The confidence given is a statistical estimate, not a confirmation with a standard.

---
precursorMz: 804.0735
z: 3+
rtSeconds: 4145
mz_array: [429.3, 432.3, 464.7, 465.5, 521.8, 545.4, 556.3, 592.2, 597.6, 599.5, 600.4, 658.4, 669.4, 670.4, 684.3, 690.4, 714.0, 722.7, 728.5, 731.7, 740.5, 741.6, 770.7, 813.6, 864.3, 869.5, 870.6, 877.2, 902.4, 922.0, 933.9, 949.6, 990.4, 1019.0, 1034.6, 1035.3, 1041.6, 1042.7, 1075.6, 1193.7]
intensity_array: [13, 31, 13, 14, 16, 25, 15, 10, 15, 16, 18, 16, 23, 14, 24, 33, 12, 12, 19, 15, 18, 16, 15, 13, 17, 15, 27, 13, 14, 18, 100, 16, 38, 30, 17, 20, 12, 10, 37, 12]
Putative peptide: [Acetyl]-ADNPEDTGK[TMT6plex]DFYQILGISR
Confidence: secure
Alternative assignments: nothing close
Modified residues: acetylation on the N-terminus and a TMT 6/10/11-plex tag on K9
Chemical formula: C103[13C]4H165N26[15N]O36
Mass error: -1.2 ppm
Share of listed intensity explained: 52%
Bonds covered: 10 of 18
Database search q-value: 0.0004
Species: Pelagomonas calceolata
Order not fixed by the main ion series: A1-N3, P4-E5, G8-K9, D10-F11, Y12-Q13, I17-R19
Peak assignments:
432.3  y4
545.4  y5
600.4  b9++
658.4  y6
684.3  b6
690.4  y16+++
731.7  b11++
813.6  y12++
864.3  y13++
877.2  b13++
922.0  y14++
933.9  b14++
949.6  y8
990.4  b15++
1019.0  b16++
1034.6  y16++

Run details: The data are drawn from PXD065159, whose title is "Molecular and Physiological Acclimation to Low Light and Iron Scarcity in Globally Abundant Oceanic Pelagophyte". Sample source (organism): Pelagomonas calceolata. Cell pellets lysed, proteins reduced, alkylated, trypsin digested, C18 desalted, TMT10plex labelled with pooled reference channels, five sets fractionated by high-pH C18 and analysed on an LTQ Orbitrap Velos. The sample: strain: CCMP1756; material: cells; medium: Aquil synthetic seawater; mixed conditions: iron replete, deplete and resupply at high and low light, day and night, plus pooled reference; fraction: 9. Digested with trypsin. Mass spectrometer LTQ Orbitrap Velos, fragmentation CID. Low-resolution MS/MS; allow 0.5 m/z on fragment masses.